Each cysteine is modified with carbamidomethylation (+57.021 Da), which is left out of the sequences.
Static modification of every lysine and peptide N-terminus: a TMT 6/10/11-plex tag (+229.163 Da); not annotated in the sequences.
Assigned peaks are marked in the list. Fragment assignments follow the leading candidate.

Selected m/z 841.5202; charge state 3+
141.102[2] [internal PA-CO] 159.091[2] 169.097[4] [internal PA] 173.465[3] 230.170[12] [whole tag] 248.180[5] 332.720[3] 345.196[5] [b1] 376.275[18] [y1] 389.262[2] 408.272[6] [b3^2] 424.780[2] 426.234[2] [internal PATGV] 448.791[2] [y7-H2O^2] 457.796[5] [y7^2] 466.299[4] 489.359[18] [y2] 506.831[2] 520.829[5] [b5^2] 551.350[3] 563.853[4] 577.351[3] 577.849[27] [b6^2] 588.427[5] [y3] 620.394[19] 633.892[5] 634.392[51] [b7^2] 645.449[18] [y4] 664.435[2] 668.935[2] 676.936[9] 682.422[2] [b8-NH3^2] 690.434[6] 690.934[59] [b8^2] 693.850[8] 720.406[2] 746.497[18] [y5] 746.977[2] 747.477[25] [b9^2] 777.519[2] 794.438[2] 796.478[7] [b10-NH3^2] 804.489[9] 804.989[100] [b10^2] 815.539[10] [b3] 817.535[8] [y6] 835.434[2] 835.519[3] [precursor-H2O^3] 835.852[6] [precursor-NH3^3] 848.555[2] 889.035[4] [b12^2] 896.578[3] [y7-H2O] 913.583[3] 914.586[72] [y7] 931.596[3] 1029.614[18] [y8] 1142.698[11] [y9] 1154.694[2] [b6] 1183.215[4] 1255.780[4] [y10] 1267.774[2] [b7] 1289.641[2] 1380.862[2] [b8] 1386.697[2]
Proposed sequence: DIKPQNLLLDPATGVLK 0.99
Chemical formula: C107[13C]12H203N24[15N]3O31
Calculated monoisotopic mass: 2521.5452 Da
Precursor error: -2.5 ppm
Share of listed intensity explained: 82%
Bond coverage: 14 of 16
Protein: Glycogen synthase kinase 3-like protein (CTHT_0061960, G0SE04)

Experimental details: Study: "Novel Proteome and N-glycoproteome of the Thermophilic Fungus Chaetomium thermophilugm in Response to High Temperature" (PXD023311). Taxon: Thermochaetoides thermophila. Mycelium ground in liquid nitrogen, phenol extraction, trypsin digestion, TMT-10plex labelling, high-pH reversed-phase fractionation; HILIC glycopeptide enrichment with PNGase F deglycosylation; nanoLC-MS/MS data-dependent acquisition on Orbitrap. Sample details: strain: CGMCC 3.17990; material: mycelium; medium: CCM medium; time: 3 days growth; temperature: 30, 50 and 55 °C mixed in one TMT set; fraction: 16. The protease used was trypsin. The instrument in this experiment was Q Exactive Plus; ions were fragmented by HCD.